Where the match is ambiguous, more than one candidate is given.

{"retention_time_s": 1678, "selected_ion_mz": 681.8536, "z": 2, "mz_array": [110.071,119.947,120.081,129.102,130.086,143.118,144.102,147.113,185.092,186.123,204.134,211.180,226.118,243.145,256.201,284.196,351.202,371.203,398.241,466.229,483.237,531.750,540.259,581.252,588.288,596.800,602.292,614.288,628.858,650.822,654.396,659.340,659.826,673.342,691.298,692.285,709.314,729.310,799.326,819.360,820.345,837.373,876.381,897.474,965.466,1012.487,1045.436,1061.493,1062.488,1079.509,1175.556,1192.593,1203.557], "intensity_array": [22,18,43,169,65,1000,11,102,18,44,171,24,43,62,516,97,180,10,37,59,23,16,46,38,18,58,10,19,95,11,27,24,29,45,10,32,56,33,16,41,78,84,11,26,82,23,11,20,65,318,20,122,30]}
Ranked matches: {"(cam)-ILNKQQDDFGK": "80%", "another sequence or form": "20%"}
Fragment annotation: 147.113 y1; 204.134 y2; 351.202 y3; 466.229 y4; 581.252 y5; 709.314 y6; 837.373 y7; 965.466 y8; 483.237 y8^2+; 1079.509 y9; 540.259 y9^2+; 1192.593 y10; 596.800 y10^2+; 284.196 b2; 398.241 b3; 654.396 b5; 897.474 b7; 129.102 y1-18; 130.086 y1-17; 186.123 y2-18; 691.298 y6-18; 692.285 y6-17; 819.360 y7-18; 820.345 y7-17; 1061.493 y9-18; 1062.488 y9-17; 531.750 y9-17^2+; 1175.556 y10-17; 588.288 y10-17^2+; 143.118 a1; 256.201 a2; 673.342 parent-17^2+; 243.145 internal NK; 371.203 internal NKQ; 120.081 imm. F

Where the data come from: The sample was taken from Homo sapiens. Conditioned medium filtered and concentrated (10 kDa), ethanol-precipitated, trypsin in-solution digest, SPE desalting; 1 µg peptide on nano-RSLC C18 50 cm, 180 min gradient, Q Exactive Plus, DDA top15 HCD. Conditions of this sample: strain: LN308 glioblastoma cell line; material: conditioned medium (secretome); medium: serum-free DMEM; extract: ethanol-precipitated proteins, tryptic digest. Peptides were produced with trypsin as the protease. These are HCD spectra.